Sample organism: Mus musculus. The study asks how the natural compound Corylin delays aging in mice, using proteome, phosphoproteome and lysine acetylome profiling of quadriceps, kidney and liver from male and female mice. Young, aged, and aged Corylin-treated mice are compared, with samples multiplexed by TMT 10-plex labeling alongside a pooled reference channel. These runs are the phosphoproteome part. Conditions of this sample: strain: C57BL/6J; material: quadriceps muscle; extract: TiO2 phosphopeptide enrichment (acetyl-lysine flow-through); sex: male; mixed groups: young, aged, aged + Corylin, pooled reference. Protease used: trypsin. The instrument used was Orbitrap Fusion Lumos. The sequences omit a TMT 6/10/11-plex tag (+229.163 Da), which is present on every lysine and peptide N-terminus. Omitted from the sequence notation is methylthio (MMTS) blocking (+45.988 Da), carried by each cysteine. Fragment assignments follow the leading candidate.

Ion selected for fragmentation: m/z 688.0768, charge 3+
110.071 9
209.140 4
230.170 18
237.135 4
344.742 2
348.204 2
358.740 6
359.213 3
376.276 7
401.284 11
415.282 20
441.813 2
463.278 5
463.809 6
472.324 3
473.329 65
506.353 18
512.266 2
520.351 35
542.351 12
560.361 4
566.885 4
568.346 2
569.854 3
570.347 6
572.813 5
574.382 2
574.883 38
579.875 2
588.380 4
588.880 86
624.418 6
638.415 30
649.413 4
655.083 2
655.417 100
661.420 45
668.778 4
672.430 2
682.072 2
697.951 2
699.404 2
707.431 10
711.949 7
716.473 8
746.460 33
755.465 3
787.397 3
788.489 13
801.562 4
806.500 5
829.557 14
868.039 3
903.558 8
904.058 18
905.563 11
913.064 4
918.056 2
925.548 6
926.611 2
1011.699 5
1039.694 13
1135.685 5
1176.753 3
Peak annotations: y1 +K = 376.276; y2 +P = 473.329; y4 +FS(ph) = 787.397; y6²⁺ +HV = 512.266; b1 +E = 359.213; b2 +K = 716.473; b2²⁺ = 358.740; b3 +I = 829.557; b3²⁺ = 415.282; b4 +P = 926.611; b4²⁺ = 463.809; b5 +L = 1039.694; b5²⁺ = 520.351; b6 +H = 1176.753; b6²⁺ = 588.880; b7²⁺ +V = 638.415; b8²⁺ +F = 711.949; y3-H3PO4 = 542.351; y5-H3PO4 = 788.489; y6-H3PO4 = 925.548; y6-H3PO4²⁺ = 463.278; y8-H3PO4 = 1135.685; y8-H3PO4²⁺ = 568.346; b6-H2O²⁺ = 579.875; b9-H3PO4²⁺ = 746.460; a3 = 801.562; a5 = 1011.699; precursor-H3PO4³⁺ = 655.417; precursor-H2O³⁺ = 682.072; HV-CO internal = 209.140; HV internal = 237.135; PLH internal = 348.204; Imm-H = 110.071; intact tag = 230.170
Rank 1: EKIPLHVFS(ph)PK 0.99
Monoisotopic mass: 2061.1996 Da; Matched intensity: 70%; Bonds covered: 10 of 10; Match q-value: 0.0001; Observed mass: 2061.209 Da; Residues the ladder does not order: none